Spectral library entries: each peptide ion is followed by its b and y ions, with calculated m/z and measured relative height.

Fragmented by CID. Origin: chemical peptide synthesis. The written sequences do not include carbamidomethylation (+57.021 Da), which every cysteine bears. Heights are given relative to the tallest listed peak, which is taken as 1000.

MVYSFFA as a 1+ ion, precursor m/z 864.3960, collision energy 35
775.3484 : 1000 b_6
628.2800 : 380 b_5
634.2871 : 180 y_5
733.3555 : 60 y_6
481.2115 : 50 b_4
394.1795 : 40 b_3
471.2238 : 30 y_4

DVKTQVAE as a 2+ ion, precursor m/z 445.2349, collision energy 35
675.3672 : 1000 y_6
742.4094 : 780 b_7
671.3723 : 630 b_6
371.7083 : 490 b_7++
219.0975 : 360 y_2
148.0604 : 310 y_1
215.1026 : 300 b_2
547.2722 : 170 y_5
572.3038 : 110 b_5
336.1898 : 90 b_6++
318.1660 : 70 y_3
343.1976 : 70 b_3
387.7214 : 30 y_7++

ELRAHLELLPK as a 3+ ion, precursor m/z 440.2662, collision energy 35
481.7745 : 1000 b_8++
425.2633 : 690 y_7++
538.8324 : 580 y_9++
599.3763 : 550 y_5
538.3166 : 520 b_9++
607.3311 : 500 b_5
470.3337 : 460 y_4
244.1656 : 440 y_2
356.7338 : 370 y_6++
360.7112 : 350 b_6++
712.4603 : 330 y_6
304.1692 : 280 b_5++
586.8430 : 230 b_10++
357.2496 : 200 y_3
243.1339 : 150 b_2
147.1128 : 90 y_1
460.7818 : 30 y_8++
720.4152 : 30 b_6
849.4577 : 30 b_7
962.5418 : 30 b_8
1075.6259 : 30 b_9
399.2350 : 20 b_3
595.3744 : 20 y_10++
1076.6575 : 20 y_9

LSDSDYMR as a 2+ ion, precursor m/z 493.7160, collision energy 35
786.3087 : 1000 y_6
873.3407 : 380 y_7
201.1234 : 240 b_2
671.2817 : 240 y_5
469.2228 : 150 y_3
584.2497 : 130 y_4
518.2093 : 90 b_5
175.1190 : 60 y_1
316.1503 : 60 b_3
403.1823 : 60 b_4
306.1594 : 50 y_2
812.3131 : 50 b_7
681.2726 : 30 b_6
393.6580 : 20 y_6++
437.1740 : 20 y_7++

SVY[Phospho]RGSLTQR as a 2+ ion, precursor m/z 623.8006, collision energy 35
661.3628 : 1000 y_6
404.2252 : 910 y_3
586.2385 : 850 b_4
843.3760 : 650 b_7
530.7504 : 500 y_8++
643.2599 : 410 b_5
1072.4823 : 400 b_9
604.3413 : 250 y_5
303.1775 : 220 y_2
517.3093 : 210 y_4
536.7448 : 150 b_9++
409.2356 : 140 y_7++
944.4237 : 130 b_8
1060.4935 : 110 y_8
730.2920 : 100 b_6
580.2846 : 80 y_9++
430.1374 : 60 b_3
472.7155 : 30 b_8++
175.1190 : 20 y_1
187.1077 : 20 b_2
422.1917 : 20 b_7++
817.4639 : 10 y_7

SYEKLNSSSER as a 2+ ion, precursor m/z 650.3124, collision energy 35
792.3846 : 1000 y_7
679.3005 : 880 y_6
460.7434 : 450 y_8++
621.3243 : 350 b_5
920.4796 : 290 y_8
525.2647 : 250 y_9++
565.2576 : 230 y_5
1049.5222 : 170 y_9
478.2256 : 120 y_4
251.1026 : 110 b_2
606.7964 : 110 y_10++
508.2402 : 100 b_4
380.1452 : 90 b_3
391.1936 : 80 y_3
735.3672 : 80 b_6
498.7353 : 50 b_9++
1125.5059 : 50 b_10
822.3992 : 40 b_7
909.4312 : 30 b_8
304.1616 : 20 y_2
996.4633 : 20 b_9
563.2566 : 10 b_10++

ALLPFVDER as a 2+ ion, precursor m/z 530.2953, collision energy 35
762.3781 : 1000 y_6
381.6927 : 420 y_6++
438.2347 : 350 y_7++
298.2125 : 300 b_3
185.1284 : 160 b_2
875.4622 : 100 y_7
304.1616 : 50 y_2
518.2569 : 40 y_4
419.1885 : 30 y_3
395.2653 : 20 b_4
641.4021 : 20 b_6
665.3253 : 20 y_5
756.4291 : 20 b_7
175.1190 : 10 y_1
494.7767 : 10 y_8++

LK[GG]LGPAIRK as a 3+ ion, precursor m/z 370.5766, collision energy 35
498.8193 : 1000 y_8++
356.2292 : 450 b_2
321.2083 : 230 y_6++
292.6976 : 210 y_5++
526.3348 : 180 b_4
377.7503 : 150 y_7++
469.3133 : 80 b_3
416.2980 : 70 y_3
487.3351 : 50 y_4
482.3085 : 40 b_8++
584.3879 : 40 y_5
641.4093 : 40 y_6
147.1128 : 20 y_1
303.2139 : 20 y_2
312.1974 : 20 b_5++
347.7159 : 10 b_6++

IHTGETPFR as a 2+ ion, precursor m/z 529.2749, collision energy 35
520.2878 : 1000 y_4
807.3995 : 190 y_7
251.1503 : 100 b_2
472.7329 : 50 y_8++
706.3519 : 50 y_6
352.1979 : 30 b_3

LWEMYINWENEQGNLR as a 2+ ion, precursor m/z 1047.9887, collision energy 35
1259.5763 : 1000 y_10
959.4541 : 510 y_8
1145.5334 : 500 y_9
830.4115 : 470 y_7
1372.6604 : 440 y_11
836.4011 : 330 b_6
587.3260 : 230 y_5
459.2674 : 200 y_4
1535.7238 : 200 y_12
723.3171 : 190 b_5
1265.5659 : 180 b_9
1136.5233 : 170 b_8
716.3686 : 160 y_6
950.4440 : 150 b_7
1508.6515 : 110 b_11
1636.7101 : 100 b_12
1666.7642 : 90 y_13
898.4070 : 80 y_14++
429.2133 : 60 b_3
1379.6089 : 60 b_10
1920.8585 : 60 b_15
560.2537 : 50 b_4
402.2459 : 40 y_3
1807.7744 : 40 b_14
768.3655 : 30 y_12++
991.4467 : 30 y_15++
300.1707 : 20 b_2
833.8857 : 20 y_13++
1693.7316 : 20 b_13
1795.8068 : 20 y_14
630.2918 : 10 y_10++

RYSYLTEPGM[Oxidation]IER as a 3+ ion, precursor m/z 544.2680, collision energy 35
359.6812 : 1000 y_6++
718.3552 : 740 y_6
913.4414 : 330 b_7
457.2243 : 290 b_7++
683.3511 : 90 b_5
664.3212 : 80 b_11++
392.7030 : 70 b_6++
784.3988 : 70 b_6
304.1616 : 60 y_2
424.2025 : 60 y_7++
728.8425 : 60 b_12++
474.7264 : 40 y_8++
534.2615 : 40 b_9++
847.3978 : 40 y_7
417.2456 : 30 y_3
570.2671 : 30 b_4
607.7792 : 30 b_10++
621.3025 : 30 y_5
175.1190 : 20 y_1
505.7507 : 20 b_8++
948.4455 : 20 y_8
342.1792 : 10 b_5++